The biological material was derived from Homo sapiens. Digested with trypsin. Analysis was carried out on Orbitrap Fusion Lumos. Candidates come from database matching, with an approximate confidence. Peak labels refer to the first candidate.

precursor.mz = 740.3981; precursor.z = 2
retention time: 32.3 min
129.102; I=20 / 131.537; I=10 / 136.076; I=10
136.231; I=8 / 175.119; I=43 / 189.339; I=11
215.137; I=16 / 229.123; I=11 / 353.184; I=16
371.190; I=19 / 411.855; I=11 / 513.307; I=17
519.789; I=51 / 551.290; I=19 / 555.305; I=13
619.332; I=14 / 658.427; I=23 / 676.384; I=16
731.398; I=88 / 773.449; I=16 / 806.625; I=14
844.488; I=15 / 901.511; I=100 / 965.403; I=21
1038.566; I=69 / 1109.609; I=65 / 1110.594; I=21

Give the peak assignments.
m/z 175.119: y1
m/z 658.427: y5
m/z 773.449: y6
m/z 844.488: y7
m/z 901.511: y8
m/z 1038.566: y9
m/z 519.789: y9(2+)
m/z 1109.609: y10
m/z 555.305: y10(2+)
m/z 619.332: y11(2+)
m/z 371.190: b3
m/z 353.184: b3-H2O
m/z 215.137: a2
m/z 731.398: parent-H2O(2+)

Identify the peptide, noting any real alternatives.
1) ELQAHGADELLKR (firm)

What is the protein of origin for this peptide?
Actin-related protein 2/3 complex subunit 2 (ARPC2, O15144), residues 66 to 78.

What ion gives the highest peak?
m/z 901.511 is identified as y8, representing the last 8 residues (GADELLKR), charge 1+.